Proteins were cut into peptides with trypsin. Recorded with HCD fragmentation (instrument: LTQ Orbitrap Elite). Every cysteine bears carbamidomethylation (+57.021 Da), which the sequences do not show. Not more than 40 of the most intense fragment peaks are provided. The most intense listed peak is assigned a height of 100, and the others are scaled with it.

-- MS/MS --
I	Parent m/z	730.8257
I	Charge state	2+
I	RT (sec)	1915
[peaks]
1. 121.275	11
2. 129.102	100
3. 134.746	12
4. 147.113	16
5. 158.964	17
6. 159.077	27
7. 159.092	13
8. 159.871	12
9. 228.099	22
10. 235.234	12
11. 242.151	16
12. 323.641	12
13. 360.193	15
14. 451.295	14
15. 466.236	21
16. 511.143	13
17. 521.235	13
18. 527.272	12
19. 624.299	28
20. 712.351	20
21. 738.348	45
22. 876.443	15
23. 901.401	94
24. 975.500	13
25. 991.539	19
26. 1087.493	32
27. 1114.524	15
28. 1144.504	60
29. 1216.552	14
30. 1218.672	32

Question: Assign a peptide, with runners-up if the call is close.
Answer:
1) TGSAGWYNSAGFDK, 99%

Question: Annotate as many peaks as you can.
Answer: 129.102 -> y1-H2O; 147.113 -> y1; 159.077 -> b2; 159.092 -> imm(W); 228.099 -> b3-H2O; 466.236 -> y4; 624.299 -> y6; 738.348 -> y7; 901.401 -> y8; 1087.493 -> y9; 1144.504 -> y10

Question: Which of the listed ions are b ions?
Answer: b2.

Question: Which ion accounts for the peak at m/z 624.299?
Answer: What appears at m/z 624.299 is y6, namely the last 6 residues (SAGFDK), charge 1+.